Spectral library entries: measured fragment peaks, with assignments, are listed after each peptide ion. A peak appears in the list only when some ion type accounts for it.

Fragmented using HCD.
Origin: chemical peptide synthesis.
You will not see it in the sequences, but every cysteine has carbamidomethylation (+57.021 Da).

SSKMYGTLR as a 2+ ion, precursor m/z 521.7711
1) (175.072 7%) b2
2) (175.120 8%) y1
3) (275.171 17%) a3
4) (285.157 7%) b3-18
5) (299.141 6%) b5^2+
6) (303.166 23%) b3
7) (416.197 13%) b4-18
8) (426.224 5%) y7-17^2+
9) (434.206 33%) b4
10) (434.739 100%) y7^2+
11) (446.272 34%) y4
12) (478.257 21%) y8^2+
13) (512.763 92%) p-18^2+
14) (597.272 17%) b5
15) (609.335 73%) y5
16) (740.376 79%) y6
17) (868.465 9%) y7
Confidence: very strong

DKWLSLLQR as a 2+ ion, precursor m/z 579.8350
1) (159.092 3%) W immonium
2) (175.119 6%) y1
3) (226.119 45%) b2-18
4) (227.103 3%) b2-17
5) (244.129 50%) b2
6) (272.176 2%) internal WL-28
7) (300.170 2%) internal WL
8) (303.178 6%) y2
9) (402.214 5%) a3
10) (412.198 11%) b3-18
11) (413.182 2%) b3-17
12) (416.261 11%) y3
13) (430.208 37%) b3
14) (449.762 2%) y7-17^2+
15) (458.275 4%) y7^2+
16) (515.298 5%) a4
17) (522.322 30%) y8^2+
18) (526.266 4%) b4-17
19) (529.346 13%) y4
20) (543.293 26%) b4
21) (570.830 31%) p-18^2+
22) (571.328 32%) p-17^2+
23) (612.315 2%) b5-18
24) (616.378 74%) y5
25) (630.324 4%) b5
26) (729.462 81%) y6
27) (743.409 3%) b6
28) (856.494 2%) b7
29) (915.541 100%) y7
30) (984.548 2%) b8
Confidence: very strong

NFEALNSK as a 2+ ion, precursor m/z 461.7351
1) (120.081 22%) F immonium
2) (129.103 3%) y1-18
3) (147.113 3%) y1
4) (216.135 2%) y2-18
5) (234.124 100%) a2
6) (245.092 11%) b2-17
7) (249.124 6%) internal FE-28
8) (262.119 25%) b2
9) (277.119 6%) internal FE
10) (331.161 5%) y3-17
11) (348.189 19%) y3
12) (374.135 4%) b3-17
13) (391.162 10%) b3
14) (395.709 3%) y7-18^2+
15) (404.714 9%) y7^2+
16) (452.730 2%) p-18^2+
17) (453.223 6%) p-17^2+
18) (532.310 57%) y5
19) (643.343 19%) y6-18
20) (661.353 69%) y6
21) (808.422 6%) y7
Confidence: very strong